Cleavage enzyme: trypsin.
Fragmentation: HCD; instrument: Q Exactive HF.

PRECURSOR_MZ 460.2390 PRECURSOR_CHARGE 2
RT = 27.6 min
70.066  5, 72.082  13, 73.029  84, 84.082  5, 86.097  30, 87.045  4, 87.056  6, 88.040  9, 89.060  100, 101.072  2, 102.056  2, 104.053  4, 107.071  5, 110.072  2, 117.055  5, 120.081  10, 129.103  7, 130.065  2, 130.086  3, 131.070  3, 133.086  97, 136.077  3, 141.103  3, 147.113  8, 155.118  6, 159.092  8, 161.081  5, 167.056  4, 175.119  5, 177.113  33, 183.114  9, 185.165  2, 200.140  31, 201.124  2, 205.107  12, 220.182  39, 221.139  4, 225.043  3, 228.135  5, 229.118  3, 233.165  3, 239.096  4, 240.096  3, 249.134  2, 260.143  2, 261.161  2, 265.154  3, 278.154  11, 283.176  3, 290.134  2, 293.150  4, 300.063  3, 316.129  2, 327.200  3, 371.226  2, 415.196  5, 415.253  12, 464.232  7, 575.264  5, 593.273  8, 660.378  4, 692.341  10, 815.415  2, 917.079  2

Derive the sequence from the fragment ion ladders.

The 2+ precursor ion, m/z 460.2390, has neutral mass 918.463 Da.

y series, C-terminal end first, starting from the mass of water plus a proton (19.018):
y1 147.113: +128.095 = K
y2 278.154: +131.041 = M
y3 464.232: +186.078 = W
y4 593.273: +129.041 = E
y5 692.341: +99.068 = V
Interval from the last y ion to the full peptide (MH+): 227.13 = perhaps A + R, or L/I + N, or Q + V (order unknown)

b ions: N-terminus first, starting mass one proton (1.007):
b2 228.135: +227.128 = perhaps A + R, or L/I + N, or Q + V (order unknown)
b3 327.200: +99.065 = V

From these steps alone: [gap 227.128]VEWMK.

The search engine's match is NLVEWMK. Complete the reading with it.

227.128 = NL (calculated 227.127)
Total: 918.463 Da calculated, 918.463 Da from the precursor.

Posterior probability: 99%
Fragment ions:
mz,ion
72.08,immonium V
84.08,immonium K-NH3
86.10,immonium L/I
87.06,a1
102.06,immonium E
104.05,immonium M
129.10,y1-H2O
130.09,y1-NH3
147.11,y1
159.09,immonium W
200.14,a2
228.14,b2
260.14,y2-H2O
278.15,y2
327.20,b3
415.20,internal VEW
464.23,y3
575.26,y4-H2O
593.27,y4
692.34,y5